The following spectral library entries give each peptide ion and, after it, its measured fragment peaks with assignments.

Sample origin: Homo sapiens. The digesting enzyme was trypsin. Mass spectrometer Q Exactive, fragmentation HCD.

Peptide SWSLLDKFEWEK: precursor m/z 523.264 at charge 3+
129.102=92(y1-H2O)  130.065=103  130.086=47(y1-NH3)
131.951=13  132.081=120  135.972=17
135.982=325  136.076=21  139.977=364
144.064=20  147.113=78(y1)  149.961=839
151.997=23  153.993=999  157.133=14
159.092=118(imm(W))  161.961=23  163.977=18
165.977=31  165.993=49  167.972=983
167.986=23  170.060=22  173.129=185
175.119=40  179.972=76  181.987=22
183.149=16  187.087=124  199.180=13
201.105=15  201.124=127  211.145=20
226.119=38  229.118=22  233.166=14
244.129=15  245.129=22  246.124=250(a2)
258.145=47(y2-H2O)  274.119=104(b2)  299.064=14
301.061=53  313.156=14  376.188=14
403.039=20  410.208=67  433.724=37(y6²⁺)
444.284=76  462.236=49(y3)  491.238=17(y7²⁺)
491.739=23  547.780=56(y8²⁺)  557.368=16
591.278=36(y4)  604.321=15(y9²⁺)  647.838=44(y10²⁺)
648.344=69(y10²⁺ M+1)  670.872=35  738.342=76(y5)
866.439=45(y6)  981.474=86(y7)  1094.550=71(y8)
1524.986=13
Estimated confidence: 0.95

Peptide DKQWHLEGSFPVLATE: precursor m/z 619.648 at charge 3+
129.103=129  130.051=192(y1-H2O)  145.098=93(int AT-CO)
148.061=622(y1)  159.093=93(imm(W))  169.135=346(int PV-CO)
170.046=66  173.093=185(int AT)  185.130=53(int LA)
197.130=275(int PV)  199.182=128  213.088=51
226.120=95(b2-H2O)  227.177=131  231.099=295(y2-H2O)
233.166=252  244.131=64(b2)  245.130=53(int FP)
249.110=999(y2)  251.152=54(int HL)  259.094=146
261.161=566  286.178=58(int LAT)  302.137=390(y3-H2O)
310.214=127(int PVL)  320.149=64(y3)  324.147=52(int WH)
334.172=47  342.205=89  372.187=50(b3)
374.246=327  415.222=155(y4-H2O)  532.256=75(b9-H2O²⁺)
541.261=105(b9²⁺)  567.290=56  580.780=77
589.787=93  591.797=91  597.281=64
600.798=208  605.791=218(b10-H2O²⁺)  611.349=101(y6-H2O)
614.795=554(b10²⁺)  630.316=66  639.821=50
640.321=61  649.324=118  654.315=164(b11-H2O²⁺)
663.321=361(b11²⁺)  671.318=50  690.351=66
695.332=144(b5)  698.858=195  703.852=108(b12-H2O²⁺)
712.855=335(b12²⁺)  769.395=49(b13²⁺)  808.416=76(b6)
937.459=80(b7)  1063.502=72(b9-H2O)  1064.489=47(b9-NH3)
1081.510=85(b9)  1210.574=151(b10-H2O)  1228.583=297(b10)
1424.710=89(b12)
Estimated confidence: 0.99

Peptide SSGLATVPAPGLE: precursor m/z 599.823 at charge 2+
129.103=360  130.051=51(y1-H2O)  130.066=89
130.087=49  136.077=241  143.119=77
147.114=69  148.061=168(y1)  155.083=250
157.062=46(b2-H2O)  158.093=47  159.093=122
166.062=193  169.098=67  171.114=77
173.130=42  175.120=210  193.099=57
199.109=65  201.125=48  214.084=117(b3-H2O)
232.094=94(b3)  240.172=77  246.182=44
258.144=42  261.146=147(y2)  268.167=274(int VPA)
285.138=71  313.130=82  317.184=81(a4)
323.174=77(int PAPG)  325.190=42  342.131=47
345.181=60(b4)  382.151=62  395.206=41
397.212=56(y4-H2O)  398.207=55(b5-H2O)  400.163=45
408.264=43  415.221=999(y4)  436.261=66(int PAPGL)
463.232=42  464.215=50  475.234=59
481.244=73  486.260=68(y5)  492.260=226
499.253=117(b6-H2O)  527.289=39  570.335=39
580.316=52  583.313=179(y6)  591.796=65
655.325=75  682.384=92(y7)  734.838=37
741.280=44  778.355=187  783.383=41
801.440=97  813.357=39  821.871=256
888.474=95
Estimated confidence: 0.99

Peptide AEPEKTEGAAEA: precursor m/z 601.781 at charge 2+
129.103=218  136.076=53  147.113=38
155.082=185  173.092=629(a2)  175.119=39
187.108=71  193.098=99  199.108=78(int EP-CO)
201.087=999(b2)  213.087=21  219.098=98(y2)
227.103=133(int EP)  240.135=43(int EK-H2O)  244.130=20
245.113=183  258.145=20(int EK)  272.125=54(y3-H2O)
272.172=89  290.135=42(y3)  329.147=46(int EGAA)
343.177=39  355.198=154(int PEK)  357.177=59
376.219=70  378.698=138  383.690=87
392.697=169  399.186=22  421.700=53(b8²⁺)
430.193=20  434.709=37  443.219=180
448.212=60(b9-H2O²⁺)  456.245=38(int PEKT)  457.216=288(b9²⁺)
466.228=40  487.253=50  492.737=74(b10²⁺)
501.740=356(y10²⁺)  549.270=22  553.304=21
558.285=77  585.287=91(int PEKTE)  590.316=22
642.308=44(int PEKTEG)  648.284=20(y7)  656.332=21(b6)
669.316=21  687.336=73  695.335=46
705.341=64  713.347=254  766.372=70
776.378=101(y8)  784.384=386  824.382=40(b8-H2O)
842.391=54(b8)  895.415=56(b9-H2O)  905.421=58(y9)
913.427=208(b9)  956.450=62  984.469=98(b10)
1002.474=279(y10)
Estimated confidence: 0.90
Competing matches: AEPEKTGEAAEA (confidence 0.10)